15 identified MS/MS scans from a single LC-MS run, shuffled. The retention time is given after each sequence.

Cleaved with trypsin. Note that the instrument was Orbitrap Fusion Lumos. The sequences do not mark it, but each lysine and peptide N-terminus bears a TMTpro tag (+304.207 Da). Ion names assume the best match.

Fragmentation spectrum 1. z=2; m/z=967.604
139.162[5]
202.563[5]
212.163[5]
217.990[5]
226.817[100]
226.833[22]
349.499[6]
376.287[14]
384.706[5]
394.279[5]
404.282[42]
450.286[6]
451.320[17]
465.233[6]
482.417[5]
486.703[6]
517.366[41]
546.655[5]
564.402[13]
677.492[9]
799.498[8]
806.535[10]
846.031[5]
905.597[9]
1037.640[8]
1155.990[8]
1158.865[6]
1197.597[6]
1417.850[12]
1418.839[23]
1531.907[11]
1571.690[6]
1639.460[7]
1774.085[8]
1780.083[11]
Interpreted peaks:
| m/z | ion |
|---|---|
| 376.29 | a1 |
| 404.28 | b1 |
| 451.32 | y1 |
| 517.37 | b2 |
| 564.40 | y2 |
| 677.49 | y3 |
| 799.50 | b5 |
| 806.54 | y4 |
| 905.60 | y5 |
| 1417.85 | y10 |
Top candidate: VLPGQVMVELIK
Posterior probability: 0.99
tR = 90.7 min

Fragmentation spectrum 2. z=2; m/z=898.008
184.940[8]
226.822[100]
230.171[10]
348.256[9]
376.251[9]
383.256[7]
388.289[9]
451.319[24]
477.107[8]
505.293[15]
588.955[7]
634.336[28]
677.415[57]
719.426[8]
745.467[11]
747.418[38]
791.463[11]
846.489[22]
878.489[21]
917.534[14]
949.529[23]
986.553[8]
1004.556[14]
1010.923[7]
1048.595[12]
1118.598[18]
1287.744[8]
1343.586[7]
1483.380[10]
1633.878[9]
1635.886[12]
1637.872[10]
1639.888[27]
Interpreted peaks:
| m/z | ion |
|---|---|
| 348.26 | a1 |
| 376.25 | b1 |
| 451.32 | y1 |
| 505.29 | b2 |
| 634.34 | b3 |
| 677.42 | y3 |
| 719.43 | a4 |
| 747.42 | b4 |
| 791.46 | y4 |
| 846.49 | b5 |
| 878.49 | y5 |
| 949.53 | y6 |
| 986.55 | b7-H2O |
| 1004.56 | b7 |
| 1048.60 | y7 |
| 1118.60 | b8 |
Top candidate: AEEIVASNPEK
Posterior probability: 0.99
tR = 53.9 min

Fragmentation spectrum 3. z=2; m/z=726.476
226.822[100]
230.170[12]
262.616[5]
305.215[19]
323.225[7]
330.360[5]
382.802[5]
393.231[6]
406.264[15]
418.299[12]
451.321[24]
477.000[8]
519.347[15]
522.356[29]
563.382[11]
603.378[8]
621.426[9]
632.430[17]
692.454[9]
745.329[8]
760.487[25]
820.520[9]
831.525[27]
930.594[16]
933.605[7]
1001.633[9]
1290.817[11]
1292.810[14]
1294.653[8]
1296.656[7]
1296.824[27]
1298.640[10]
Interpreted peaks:
| m/z | ion |
|---|---|
| 305.22 | whole tag |
| 406.26 | b1 |
| 451.32 | y1 |
| 519.35 | b2 |
| 522.36 | y2 |
| 621.43 | y3 |
| 632.43 | b3 |
| 760.49 | b4 |
| 820.52 | y5 |
| 831.53 | b5 |
| 930.59 | b6 |
| 933.61 | y6 |
| 1001.63 | b7 |
Top candidate: TLIQAVAK
Posterior probability: 0.99
tR = 68.3 min

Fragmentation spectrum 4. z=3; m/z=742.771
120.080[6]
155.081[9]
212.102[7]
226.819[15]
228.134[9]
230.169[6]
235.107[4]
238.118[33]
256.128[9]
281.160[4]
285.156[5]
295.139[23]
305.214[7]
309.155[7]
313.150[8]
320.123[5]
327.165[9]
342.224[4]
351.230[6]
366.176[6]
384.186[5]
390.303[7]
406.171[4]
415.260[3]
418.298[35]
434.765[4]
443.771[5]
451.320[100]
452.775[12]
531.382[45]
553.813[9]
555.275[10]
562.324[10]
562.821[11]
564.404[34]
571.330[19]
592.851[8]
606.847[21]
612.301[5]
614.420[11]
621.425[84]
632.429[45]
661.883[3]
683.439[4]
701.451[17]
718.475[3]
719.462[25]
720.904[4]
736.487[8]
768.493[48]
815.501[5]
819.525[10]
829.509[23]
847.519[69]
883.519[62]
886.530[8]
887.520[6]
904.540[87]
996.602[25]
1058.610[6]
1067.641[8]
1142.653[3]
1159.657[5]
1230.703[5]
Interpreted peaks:
| m/z | ion |
|---|---|
| 120.08 | immonium F |
| 155.08 | int GP |
| 212.10 | int GPG |
| 238.12 | int PGT-H2O |
| 256.13 | int PGT |
| 305.21 | whole tag |
| 313.15 | int GPGT |
| 320.12 | int DFG |
| 327.17 | int PGTA |
| 390.30 | a1 |
| 418.30 | b1 |
| 451.32 | y1 |
| 531.38 | b2 |
| 555.28 | int PGTAID |
| 564.40 | y2 |
| 614.42 | b3-H2O |
| 621.43 | y3 |
| 632.43 | b3 |
| 661.88 | y10(2+) |
| 701.45 | b4-H2O |
| 719.46 | b4 |
| 768.49 | y4 |
| 819.53 | a5 |
| 829.51 | b5-H2O |
| 847.52 | b5 |
| 883.52 | y5 |
| 886.53 | b6-H2O |
| 887.52 | b6-NH3 |
| 904.54 | b6 |
| 996.60 | y6 |
| 1058.61 | b8 |
| 1067.64 | y7 |
| 1159.66 | b9 |
| 1230.70 | b10 |
Top candidate: LLTSQGPGTAIDFGLK
Posterior probability: 0.99
tR = 85.4 min

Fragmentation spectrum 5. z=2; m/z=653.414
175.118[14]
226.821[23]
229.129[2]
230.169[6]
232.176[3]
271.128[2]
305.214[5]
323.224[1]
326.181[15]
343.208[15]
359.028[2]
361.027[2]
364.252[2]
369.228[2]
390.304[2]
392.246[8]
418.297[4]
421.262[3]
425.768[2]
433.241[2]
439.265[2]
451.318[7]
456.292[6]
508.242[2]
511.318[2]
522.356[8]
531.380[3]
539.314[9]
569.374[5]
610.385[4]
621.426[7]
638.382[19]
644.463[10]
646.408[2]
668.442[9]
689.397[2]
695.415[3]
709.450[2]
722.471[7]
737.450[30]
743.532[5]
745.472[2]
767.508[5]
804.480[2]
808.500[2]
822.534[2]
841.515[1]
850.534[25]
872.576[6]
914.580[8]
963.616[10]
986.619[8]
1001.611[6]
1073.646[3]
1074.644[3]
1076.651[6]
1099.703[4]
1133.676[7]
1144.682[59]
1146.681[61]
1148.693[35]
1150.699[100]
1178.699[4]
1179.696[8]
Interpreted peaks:
| m/z | ion |
|---|---|
| 175.12 | y1 |
| 229.13 | y2-NH3 |
| 305.21 | whole tag |
| 326.18 | y3-NH3 |
| 343.21 | y3 |
| 364.25 | a1 |
| 392.25 | b1 |
| 439.27 | y4-NH3 |
| 456.29 | y4 |
| 511.32 | a2 |
| 539.31 | b2 |
| 569.37 | y5 |
| 610.39 | a3 |
| 638.38 | b3 |
| 668.44 | y6 |
| 709.45 | a4 |
| 737.45 | b4 |
| 767.51 | y7 |
| 822.53 | a5 |
| 850.53 | b5 |
| 914.58 | y8 |
| 963.62 | b6 |
Top candidate: SFVVIIPAR
Posterior probability: 0.99
Apparently also in the isolation window: ILLVENIHTVAK/3 at m/z 653.41, with y1 451.32, y2 522.36, b2 531.38, y3 621.43, b3 644.46, y4 722.47, b4 743.53, b5 872.58, b6 986.62, b7 1099.70
tR = 78.0 min

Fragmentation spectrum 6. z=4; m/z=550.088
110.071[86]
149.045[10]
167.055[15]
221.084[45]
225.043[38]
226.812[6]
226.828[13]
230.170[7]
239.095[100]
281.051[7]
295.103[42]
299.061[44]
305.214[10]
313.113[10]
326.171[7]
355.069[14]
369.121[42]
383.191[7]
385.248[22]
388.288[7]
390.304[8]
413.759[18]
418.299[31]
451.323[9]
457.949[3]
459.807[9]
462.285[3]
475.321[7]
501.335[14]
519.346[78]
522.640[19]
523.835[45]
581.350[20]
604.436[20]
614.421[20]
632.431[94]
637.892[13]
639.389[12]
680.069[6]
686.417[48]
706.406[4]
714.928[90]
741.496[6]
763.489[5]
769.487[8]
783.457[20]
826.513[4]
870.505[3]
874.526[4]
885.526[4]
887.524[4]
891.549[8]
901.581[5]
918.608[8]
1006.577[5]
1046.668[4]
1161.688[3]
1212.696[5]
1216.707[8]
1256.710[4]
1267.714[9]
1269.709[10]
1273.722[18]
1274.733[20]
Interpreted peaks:
| m/z | ion |
|---|---|
| 110.07 | immonium H |
| 305.21 | whole tag |
| 326.17 | int PLD |
| 383.19 | int GPLD |
| 385.25 | b4(2+) |
| 390.30 | a1 |
| 413.76 | b5(2+) |
| 418.30 | b1 |
| 457.95 | y9(3+) |
| 459.81 | y5(2+) |
| 462.29 | b6(2+) |
| 501.34 | b2-H2O |
| 519.35 | b2 |
| 522.64 | y11(3+) |
| 523.84 | y6(2+) |
| 581.35 | y7(2+) |
| 604.44 | a3 |
| 614.42 | b3-H2O |
| 632.43 | b3 |
| 637.89 | y8(2+) |
| 686.42 | y9(2+) |
| 714.93 | y10(2+) |
| 741.50 | a4 |
| 769.49 | b4 |
| 783.46 | y11(2+) |
| 826.51 | b5 |
| 901.58 | y5-NH3 |
| 918.61 | y5 |
| 1046.67 | y6 |
| 1161.69 | y7 |
Top candidate: ITLHGPLDQPTLKR
Posterior probability: 0.99
tR = 63.0 min

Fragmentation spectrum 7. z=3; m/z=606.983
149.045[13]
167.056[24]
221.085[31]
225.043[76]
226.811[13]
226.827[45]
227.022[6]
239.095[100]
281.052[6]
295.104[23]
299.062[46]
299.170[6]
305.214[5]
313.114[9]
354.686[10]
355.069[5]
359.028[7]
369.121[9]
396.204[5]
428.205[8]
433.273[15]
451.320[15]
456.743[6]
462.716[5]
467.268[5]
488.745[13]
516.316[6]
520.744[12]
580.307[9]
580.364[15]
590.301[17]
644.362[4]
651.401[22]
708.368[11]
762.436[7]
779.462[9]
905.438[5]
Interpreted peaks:
| m/z | ion |
|---|---|
| 305.21 | whole tag |
| 433.27 | b1 |
| 451.32 | y1 |
| 580.31 | b2 |
| 580.36 | y2 |
| 651.40 | y3 |
| 708.37 | b3 |
| 762.44 | y4-NH3 |
| 779.46 | y4 |
Top candidate: QM(+15.99)QM(+15.99)NAQAEK
Posterior probability: 0.99
tR = 30.5 min

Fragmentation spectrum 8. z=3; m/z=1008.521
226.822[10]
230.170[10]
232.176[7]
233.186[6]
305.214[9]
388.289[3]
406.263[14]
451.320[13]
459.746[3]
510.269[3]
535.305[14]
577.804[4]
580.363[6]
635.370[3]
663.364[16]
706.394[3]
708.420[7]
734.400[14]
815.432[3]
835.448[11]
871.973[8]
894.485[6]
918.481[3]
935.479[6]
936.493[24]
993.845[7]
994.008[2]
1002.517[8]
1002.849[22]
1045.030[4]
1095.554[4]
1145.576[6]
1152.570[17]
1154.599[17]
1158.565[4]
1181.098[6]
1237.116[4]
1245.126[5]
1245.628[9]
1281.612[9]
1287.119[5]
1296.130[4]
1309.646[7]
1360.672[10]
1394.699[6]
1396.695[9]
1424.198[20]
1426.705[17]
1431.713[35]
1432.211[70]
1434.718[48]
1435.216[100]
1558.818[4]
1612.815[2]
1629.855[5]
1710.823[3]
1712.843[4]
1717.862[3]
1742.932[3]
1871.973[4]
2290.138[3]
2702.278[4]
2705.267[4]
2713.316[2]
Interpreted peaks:
| m/z | ion |
|---|---|
| 305.21 | whole tag |
| 406.26 | b1 |
| 451.32 | y1 |
| 535.31 | b2 |
| 577.80 | y7(2+) |
| 580.36 | y2 |
| 635.37 | a3 |
| 663.36 | b3 |
| 708.42 | y3 |
| 734.40 | b4 |
| 815.43 | y11(2+) |
| 835.45 | b5 |
| 871.97 | y12(2+) |
| 894.49 | y5 |
| 918.48 | b6-H2O |
| 935.48 | b14(2+) |
| 936.49 | b6 |
| 994.01 | y14(2+) |
| 1002.52 | parent-H2O(3+) |
| 1002.85 | parent-NH3(3+) |
| 1145.58 | y17(2+) |
| 1152.57 | b8 |
| 1154.60 | y7 |
| 1158.57 | b18(2+) |
| 1181.10 | y18(2+) |
| 1245.13 | y19(2+) |
| 1245.63 | y19(2+) isotope |
| 1281.61 | b9 |
| 1287.12 | b20(2+) |
| 1309.65 | y20(2+) |
| 1394.70 | b10 |
| 1558.82 | y10 |
| 1612.82 | b12 |
| 1629.86 | y11 |
| 1742.93 | y12 |
| 1871.97 | y13 |
| 2290.14 | y17 |
Top candidate: TEQATTTDELAFTRPYGEQEK
Posterior probability: 0.99
tR = 61.5 min

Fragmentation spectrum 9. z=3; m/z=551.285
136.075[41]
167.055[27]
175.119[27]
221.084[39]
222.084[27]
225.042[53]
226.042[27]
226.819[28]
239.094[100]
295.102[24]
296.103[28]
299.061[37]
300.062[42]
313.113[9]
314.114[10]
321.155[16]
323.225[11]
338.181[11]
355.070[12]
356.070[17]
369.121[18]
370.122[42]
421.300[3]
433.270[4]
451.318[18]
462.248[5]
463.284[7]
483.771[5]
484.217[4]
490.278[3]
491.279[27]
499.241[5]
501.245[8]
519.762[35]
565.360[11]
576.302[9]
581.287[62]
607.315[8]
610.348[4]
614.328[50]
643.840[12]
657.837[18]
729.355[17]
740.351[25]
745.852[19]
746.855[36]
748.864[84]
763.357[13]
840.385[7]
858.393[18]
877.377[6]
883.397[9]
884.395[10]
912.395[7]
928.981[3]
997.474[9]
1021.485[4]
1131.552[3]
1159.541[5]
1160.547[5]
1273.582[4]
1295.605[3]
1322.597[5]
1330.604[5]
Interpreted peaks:
| m/z | ion |
|---|---|
| 136.08 | immonium Y |
| 175.12 | y1 |
| 321.16 | y2-NH3 |
| 338.18 | y2 |
| 462.25 | b5(2+) |
| 463.28 | a2 |
| 484.22 | y3-NH3 |
| 491.28 | b2 |
| 499.24 | y7-NH3(2+) |
| 501.25 | y3 |
| 519.76 | b6(2+) |
| 576.30 | b7(2+) |
| 581.29 | y8(2+) |
| 610.35 | a3 |
| 614.33 | y4 |
| 657.84 | b8(2+) |
| 729.36 | y5 |
| 840.39 | y6-H2O |
| 858.39 | y6 |
| 997.47 | y7-NH3 |
| 1021.49 | b6-NH3 |
| 1273.58 | y9-NH3 |
Top candidate: GEFREDLYYR
Posterior probability: 0.99
tR = 54.1 min

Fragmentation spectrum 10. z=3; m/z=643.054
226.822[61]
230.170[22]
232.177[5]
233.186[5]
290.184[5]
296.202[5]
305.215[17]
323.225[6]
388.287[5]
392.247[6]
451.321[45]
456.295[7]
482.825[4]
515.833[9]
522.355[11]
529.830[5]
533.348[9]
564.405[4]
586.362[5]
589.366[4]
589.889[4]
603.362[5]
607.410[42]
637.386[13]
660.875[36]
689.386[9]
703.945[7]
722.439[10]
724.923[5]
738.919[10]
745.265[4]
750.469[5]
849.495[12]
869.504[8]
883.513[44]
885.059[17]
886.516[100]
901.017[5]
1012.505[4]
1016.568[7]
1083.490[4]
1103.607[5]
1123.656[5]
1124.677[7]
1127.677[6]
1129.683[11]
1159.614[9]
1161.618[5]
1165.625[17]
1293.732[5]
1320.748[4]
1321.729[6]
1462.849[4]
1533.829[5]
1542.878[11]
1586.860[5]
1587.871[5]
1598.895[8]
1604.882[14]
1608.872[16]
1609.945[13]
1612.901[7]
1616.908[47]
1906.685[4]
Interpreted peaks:
| m/z | ion |
|---|---|
| 305.22 | whole tag |
| 392.25 | b1 |
| 451.32 | y1 |
| 456.30 | b3(2+) |
| 529.83 | b4(2+) |
| 603.36 | b5(2+) |
| 607.41 | y3 |
| 637.39 | parent-NH3(3+) |
| 660.88 | b6(2+) |
| 689.39 | b7(2+) |
| 722.44 | y4 |
| 738.92 | b8(2+) |
| 869.50 | y5 |
| 1016.57 | y6 |
| 1103.61 | y7 |
| 1320.75 | b6 |
Top candidate: SKSFFDGVK
Posterior probability: 0.99
tR = 65.2 min

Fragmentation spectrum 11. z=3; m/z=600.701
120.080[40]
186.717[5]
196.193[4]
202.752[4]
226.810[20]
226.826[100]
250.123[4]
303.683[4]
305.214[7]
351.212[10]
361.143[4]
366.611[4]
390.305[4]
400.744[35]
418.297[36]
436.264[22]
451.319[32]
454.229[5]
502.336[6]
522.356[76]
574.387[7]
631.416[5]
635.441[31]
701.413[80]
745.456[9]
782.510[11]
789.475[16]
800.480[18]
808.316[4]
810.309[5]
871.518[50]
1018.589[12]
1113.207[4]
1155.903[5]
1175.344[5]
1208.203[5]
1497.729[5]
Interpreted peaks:
| m/z | ion |
|---|---|
| 120.08 | immonium F |
| 305.21 | whole tag |
| 390.31 | a1 |
| 418.30 | b1 |
| 451.32 | y1 |
| 454.23 | int PGEVA |
| 522.36 | y2 |
| 635.44 | y3 |
| 701.41 | b4 |
| 782.51 | y4 |
| 800.48 | b5 |
| 871.52 | b6 |
| 1018.59 | b7 |
Top candidate: LPGEVAFFIAK
Posterior probability: 0.99
tR = 89.8 min

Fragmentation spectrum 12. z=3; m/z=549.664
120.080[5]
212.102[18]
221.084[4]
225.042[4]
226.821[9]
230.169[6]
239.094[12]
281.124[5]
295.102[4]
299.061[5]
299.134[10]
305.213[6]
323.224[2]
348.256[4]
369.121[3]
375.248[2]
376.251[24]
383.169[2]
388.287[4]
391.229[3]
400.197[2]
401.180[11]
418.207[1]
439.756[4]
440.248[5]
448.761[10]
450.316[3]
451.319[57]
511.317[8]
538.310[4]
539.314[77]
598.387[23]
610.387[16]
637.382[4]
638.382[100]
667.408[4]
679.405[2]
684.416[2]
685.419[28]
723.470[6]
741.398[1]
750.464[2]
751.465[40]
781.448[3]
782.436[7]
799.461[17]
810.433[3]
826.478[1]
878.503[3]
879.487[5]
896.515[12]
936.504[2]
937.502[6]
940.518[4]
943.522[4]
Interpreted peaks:
| m/z | ion |
|---|---|
| 120.08 | immonium F |
| 212.10 | int PN |
| 281.12 | int PNS-H2O |
| 299.13 | int PNS |
| 305.21 | whole tag |
| 348.26 | a1 |
| 376.25 | b1 |
| 391.23 | y4-H2O(2+) |
| 439.76 | y5-H2O(2+) |
| 440.25 | y5-NH3(2+) |
| 448.76 | y5(2+) |
| 451.32 | y1 |
| 511.32 | a2 |
| 539.31 | b2 |
| 598.39 | y2 |
| 610.39 | a3 |
| 638.38 | b3 |
| 667.41 | y3-H2O |
| 685.42 | y3 |
| 723.47 | a4 |
| 751.47 | b4 |
| 781.45 | y4-H2O |
| 782.44 | y4-NH3 |
| 799.46 | y4 |
| 878.50 | y5-H2O |
| 879.49 | y5-NH3 |
| 896.52 | y5 |
Top candidate: AYVLPNSFK
Posterior probability: 0.99
tR = 72.8 min

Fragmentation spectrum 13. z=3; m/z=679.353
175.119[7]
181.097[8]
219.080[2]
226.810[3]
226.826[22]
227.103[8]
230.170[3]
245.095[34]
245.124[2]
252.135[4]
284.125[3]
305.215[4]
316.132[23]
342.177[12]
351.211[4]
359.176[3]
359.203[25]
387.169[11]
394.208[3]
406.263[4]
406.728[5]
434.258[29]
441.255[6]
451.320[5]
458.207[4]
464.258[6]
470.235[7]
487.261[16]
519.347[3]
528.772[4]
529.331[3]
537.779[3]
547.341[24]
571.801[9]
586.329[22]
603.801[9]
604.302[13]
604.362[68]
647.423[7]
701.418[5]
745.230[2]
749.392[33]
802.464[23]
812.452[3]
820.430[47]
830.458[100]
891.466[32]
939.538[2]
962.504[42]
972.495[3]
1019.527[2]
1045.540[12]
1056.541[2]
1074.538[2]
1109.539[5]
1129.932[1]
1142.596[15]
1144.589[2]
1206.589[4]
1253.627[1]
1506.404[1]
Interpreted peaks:
| m/z | ion |
|---|---|
| 175.12 | y1 |
| 219.08 | int M(+15.99)A |
| 227.10 | int PE |
| 245.10 | int PM(+15.99) |
| 245.12 | y2-NH3 |
| 284.13 | int GPE |
| 305.22 | whole tag |
| 316.13 | int PM(+15.99)A |
| 342.18 | y3-NH3 |
| 359.20 | y3 |
| 387.17 | int PM(+15.99)AA |
| 406.26 | a1 |
| 434.26 | b1 |
| 458.21 | int PM(+15.99)AAA |
| 470.24 | y4-NH3 |
| 487.26 | y4 |
| 519.35 | a2 |
| 529.33 | b2-H2O |
| 547.34 | b2 |
| 571.80 | y11-CH4SO(2+) |
| 586.33 | y5 |
| 603.80 | y11(2+) |
| 604.30 | y11(2+) isotope |
| 604.36 | b3 |
| 701.42 | b4 |
| 749.39 | y6 |
| 802.46 | a5 |
| 812.45 | b5-H2O |
| 820.43 | y7 |
| 830.46 | b5 |
| 891.47 | y8 |
| 962.50 | y9 |
| 1045.54 | y10-CH4SO |
| 1056.54 | b7-H2O |
| 1074.54 | b7 |
| 1109.54 | y10 |
| 1142.60 | y11-CH4SO |
| 1206.59 | y11 |
Top candidate: ELGPEPM(+15.99)AAAYVQPSR
Posterior probability: 0.99
tR = 57.0 min

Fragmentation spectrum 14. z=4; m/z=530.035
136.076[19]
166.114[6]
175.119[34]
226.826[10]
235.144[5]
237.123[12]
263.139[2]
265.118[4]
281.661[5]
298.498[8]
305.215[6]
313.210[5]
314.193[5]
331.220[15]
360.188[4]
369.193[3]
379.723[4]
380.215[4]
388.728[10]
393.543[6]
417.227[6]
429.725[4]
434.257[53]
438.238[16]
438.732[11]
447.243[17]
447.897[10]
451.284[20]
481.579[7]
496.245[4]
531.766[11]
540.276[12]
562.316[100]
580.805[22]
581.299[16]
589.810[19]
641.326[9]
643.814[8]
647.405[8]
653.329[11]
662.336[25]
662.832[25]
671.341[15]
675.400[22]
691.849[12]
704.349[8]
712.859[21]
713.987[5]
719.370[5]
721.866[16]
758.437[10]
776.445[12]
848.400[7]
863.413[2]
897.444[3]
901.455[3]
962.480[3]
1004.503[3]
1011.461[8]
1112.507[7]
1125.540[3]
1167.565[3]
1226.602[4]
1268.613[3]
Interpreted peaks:
| m/z | ion |
|---|---|
| 136.08 | immonium Y |
| 166.11 | y2(2+) |
| 175.12 | y1 |
| 235.14 | int YV-CO |
| 237.12 | int TY-CO |
| 263.14 | int YV |
| 265.12 | int TY |
| 298.50 | y7(3+) |
| 305.22 | whole tag |
| 313.21 | y2-H2O |
| 314.19 | y2-NH3 |
| 331.22 | y2 |
| 360.19 | y6-H2O(2+) |
| 369.19 | y6(2+) |
| 393.54 | y10(3+) |
| 434.26 | b1 |
| 438.24 | y7-H2O(2+) |
| 438.73 | y7-NH3(2+) |
| 447.24 | y7(2+) |
| 447.90 | y11(3+) |
| 481.58 | y12(3+) |
| 496.25 | y8-NH3(2+) |
| 531.77 | y9-NH3(2+) |
| 540.28 | y9(2+) |
| 562.32 | b2 |
| 580.81 | y10-H2O(2+) |
| 581.30 | y10-NH3(2+) |
| 589.81 | y10(2+) |
| 647.41 | a3 |
| 662.34 | y11-H2O(2+) |
| 662.83 | y11-NH3(2+) |
| 671.34 | y11(2+) |
| 675.40 | b3 |
| 712.86 | y12-H2O(2+) |
| 719.37 | y6-H2O |
| 721.87 | y12(2+) |
| 758.44 | b4-H2O |
| 776.45 | b4 |
Top candidate: EQITYVADRPGHDRR
Posterior probability: 0.99
tR = 36.2 min

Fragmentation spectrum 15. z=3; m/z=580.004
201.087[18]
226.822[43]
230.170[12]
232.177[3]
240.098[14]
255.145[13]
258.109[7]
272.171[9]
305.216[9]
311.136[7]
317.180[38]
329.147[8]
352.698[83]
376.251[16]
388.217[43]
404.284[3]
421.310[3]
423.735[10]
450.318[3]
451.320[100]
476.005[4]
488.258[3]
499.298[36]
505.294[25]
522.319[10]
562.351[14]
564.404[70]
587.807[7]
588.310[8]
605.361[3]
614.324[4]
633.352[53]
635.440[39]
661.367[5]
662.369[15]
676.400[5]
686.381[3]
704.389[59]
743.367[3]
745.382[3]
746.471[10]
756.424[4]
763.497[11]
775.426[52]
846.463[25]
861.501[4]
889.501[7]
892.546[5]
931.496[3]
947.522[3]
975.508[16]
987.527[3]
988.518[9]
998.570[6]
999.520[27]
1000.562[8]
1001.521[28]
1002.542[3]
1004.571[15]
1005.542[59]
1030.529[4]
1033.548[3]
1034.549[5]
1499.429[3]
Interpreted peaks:
| m/z | ion |
|---|---|
| 201.09 | int AE |
| 240.10 | int EQ-H2O |
| 258.11 | int EQ |
| 305.22 | whole tag |
| 311.14 | int EQA-H2O |
| 329.15 | int EQA |
| 376.25 | b1 |
| 451.32 | y1 |
| 505.29 | b2 |
| 564.40 | y2 |
| 605.36 | a3 |
| 633.35 | b3 |
| 635.44 | y3 |
| 686.38 | b4-H2O |
| 704.39 | b4 |
| 746.47 | y4-NH3 |
| 763.50 | y4 |
| 775.43 | b5 |
| 846.46 | b6 |
| 892.55 | y5 |
| 975.51 | b7 |
Top candidate: AEQAAAEQALK
Posterior probability: 0.99
Apparently also in the isolation window: LEDNLPR/2 at m/z 580.83, with y2 272.17, y4 499.30, y5 614.32, b3 662.37, y6 743.37
tR = 52.7 min